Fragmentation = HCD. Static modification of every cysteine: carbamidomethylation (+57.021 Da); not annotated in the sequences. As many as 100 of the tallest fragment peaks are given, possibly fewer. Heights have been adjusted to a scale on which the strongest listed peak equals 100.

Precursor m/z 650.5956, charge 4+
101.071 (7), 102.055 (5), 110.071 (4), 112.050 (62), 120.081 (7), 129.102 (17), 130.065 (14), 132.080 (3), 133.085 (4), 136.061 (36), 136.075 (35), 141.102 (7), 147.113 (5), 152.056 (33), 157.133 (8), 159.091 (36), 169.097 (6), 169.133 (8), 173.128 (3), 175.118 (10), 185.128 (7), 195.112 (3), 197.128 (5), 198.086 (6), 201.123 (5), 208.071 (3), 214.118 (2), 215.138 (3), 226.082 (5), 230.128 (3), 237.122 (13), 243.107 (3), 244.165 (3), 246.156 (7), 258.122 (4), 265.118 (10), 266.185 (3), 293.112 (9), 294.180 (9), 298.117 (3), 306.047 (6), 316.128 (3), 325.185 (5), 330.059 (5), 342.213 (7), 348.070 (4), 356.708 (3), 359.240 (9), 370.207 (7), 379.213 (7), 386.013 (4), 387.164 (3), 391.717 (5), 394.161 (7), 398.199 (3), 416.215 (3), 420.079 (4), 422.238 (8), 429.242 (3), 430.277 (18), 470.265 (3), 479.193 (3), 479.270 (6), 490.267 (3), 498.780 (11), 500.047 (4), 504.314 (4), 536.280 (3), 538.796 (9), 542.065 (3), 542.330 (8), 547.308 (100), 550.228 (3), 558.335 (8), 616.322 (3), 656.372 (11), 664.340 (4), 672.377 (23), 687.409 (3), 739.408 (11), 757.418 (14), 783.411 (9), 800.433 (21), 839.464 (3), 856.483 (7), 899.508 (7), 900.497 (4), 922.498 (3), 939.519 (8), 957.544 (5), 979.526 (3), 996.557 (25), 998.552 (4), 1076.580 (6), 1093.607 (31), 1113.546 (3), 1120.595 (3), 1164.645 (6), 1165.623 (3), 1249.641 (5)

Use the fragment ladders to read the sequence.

The precursor ion at m/z 650.5956 carries charge 4+, so its neutral mass is 2598.353 Da.

Series: y; read from: C-terminus; start: water plus a proton (19.018):
y1 175.118: +156.100 = R
y2 246.156: +71.038 = A
y3 359.240: +113.084 = L/I
y4 430.277: +71.037 = A
y5 558.335: +128.058 = Q
y6 672.377: +114.042 = N
y7 800.433: +128.056 = Q
y8 899.508: +99.075 = V
y9 996.557: +97.049 = P
y10 1093.607: +97.050 = P
y11 1164.645: +71.038 = A
What remains between the final y ion and the whole peptide (MH+)? 1434.72 = a gap, left open

b ions: N-terminus first, starting mass one proton (1.007):
b? 342.213: +341.206 = a gap, left open
b? 429.242: +87.029 = S
b? 542.330: +113.088 = L/I
b? 656.372: +114.042 = N
b? 757.418: +101.046 = T
b? 856.483: +99.065 = V
b? 957.544: +101.061 = T
b? 1120.595: +163.051 = Y
b? 1249.641: +129.046 = E

Between the cleavages of b 1249.641 and y 1164.645, by the precursor mass: 186.08 = W

Reading, N- to C-terminus: {341.206}SLNTVTYEWAPPVQNQALAR (unresolved stretches are given as masses). L is written for L/I.

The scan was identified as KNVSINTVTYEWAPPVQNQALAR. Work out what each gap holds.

Gap 341.206 -> KNV (341.206)
The peptide's calculated mass is 2598.355 Da.

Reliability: almost certain
Assignments: 175.118 y1; 246.156 y2; 359.240 y3; 430.277 y4; 558.335 y5; 672.377 y6; 800.433 y7; 899.508 y8; 996.557 y9; 498.780 y9(2+); 1093.607 y10; 547.308 y10(2+); 1164.645 y11; 342.213 b3; 429.242 b4; 542.330 b5; 656.372 b6; 757.418 b7; 379.213 b7(2+); 856.483 b8; 957.544 b9; 479.270 b9(2+); 1120.595 b10; 1249.641 b11; 783.411 y7-NH3; 979.526 y9-NH3; 490.267 y9-NH3(2+); 1076.580 y10-NH3; 538.796 y10-NH3(2+); 325.185 b3-NH3; 739.408 b7-H2O; 370.207 b7-H2O(2+); 839.464 b8-NH3; 939.519 b9-H2O; 470.265 b9-H2O(2+); 616.322 b11-H2O(2+); 141.102 internal AP-CO; 157.133 internal AL-CO; 169.097 internal AP; 169.133 internal PV-CO; 173.128 internal SI-CO; 185.128 internal AL; 195.112 internal PP; 197.128 internal PV; 201.123 internal SI; 214.118 internal NV; 230.128 internal WA-CO; 237.122 internal TY-CO; 243.107 internal QN; 258.122 internal WA; 265.118 internal TY; 293.112 internal YE; 294.180 internal PPV; 298.117 internal EW-H2O; 316.128 internal EW; 387.164 internal EWA; 394.161 internal TYE; 416.215 internal SINT; 422.238 internal PPVQ; 479.193 internal YEW; 536.280 internal PPVQN; 550.228 internal YEWA; 664.340 internal PPVQNQ; 101.071 imm. Q; 102.055 imm. E; 136.075 imm. Y; 159.091 imm. W